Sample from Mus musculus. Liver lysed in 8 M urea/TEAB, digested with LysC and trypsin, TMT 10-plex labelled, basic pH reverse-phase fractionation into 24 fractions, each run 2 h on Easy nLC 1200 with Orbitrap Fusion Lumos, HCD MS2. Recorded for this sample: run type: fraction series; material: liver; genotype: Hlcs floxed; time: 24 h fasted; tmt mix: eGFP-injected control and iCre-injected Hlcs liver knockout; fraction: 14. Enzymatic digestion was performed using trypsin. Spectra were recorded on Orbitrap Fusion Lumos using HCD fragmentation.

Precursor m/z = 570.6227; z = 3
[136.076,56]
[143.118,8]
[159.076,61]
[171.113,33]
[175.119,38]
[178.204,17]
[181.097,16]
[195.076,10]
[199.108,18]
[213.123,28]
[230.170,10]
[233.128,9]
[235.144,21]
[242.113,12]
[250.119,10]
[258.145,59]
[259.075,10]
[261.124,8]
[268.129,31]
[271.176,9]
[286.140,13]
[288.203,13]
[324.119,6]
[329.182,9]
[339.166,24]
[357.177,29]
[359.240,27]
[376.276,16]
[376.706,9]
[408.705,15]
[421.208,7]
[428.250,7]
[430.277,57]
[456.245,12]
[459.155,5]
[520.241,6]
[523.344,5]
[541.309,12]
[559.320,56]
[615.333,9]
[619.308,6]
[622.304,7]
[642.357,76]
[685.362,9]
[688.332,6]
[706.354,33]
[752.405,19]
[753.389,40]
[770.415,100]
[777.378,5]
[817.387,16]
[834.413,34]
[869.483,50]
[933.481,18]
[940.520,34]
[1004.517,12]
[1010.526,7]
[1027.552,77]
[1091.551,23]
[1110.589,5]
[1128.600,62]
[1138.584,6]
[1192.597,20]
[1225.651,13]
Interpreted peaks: immonium Y = 136.076; b2 = 159.076; y1 = 175.119; b3 = 258.145; internal PTS-H2O = 268.129; y2-NH3 = 271.176; internal PTS = 286.140; y2 = 288.203; internal PTSA = 357.177; y3 = 359.240; y7-H2O^2 = 408.705; b4 = 421.208; y4 = 430.277; internal PTSAV = 456.245; y5-H2O = 541.309; y5 = 559.320; b6 = 619.308; y6-CH4SO = 642.357; b7-H2O = 688.332; y7-CH4SO = 770.415; b8 = 777.378; y7-NH3 = 817.387; y7 = 834.413; y8-CH4SO = 869.483; y8 = 933.481; y9-CH4SO = 940.520; y10-CH4SO = 1027.552; y10 = 1091.551; y11-CH4SO = 1128.600; y11 = 1192.597; y12-CH4SO = 1225.651
Peptide matches:
  SAVYPTSAVQM[Oxidation]EAALR 0.99
Mods: oxidation on M11; Calculated mass: 1708.8454 Da; From protein: Mitochondrial peptide methionine sulfoxide reductase (Msra, Q9D6Y7); Position in protein: 157-172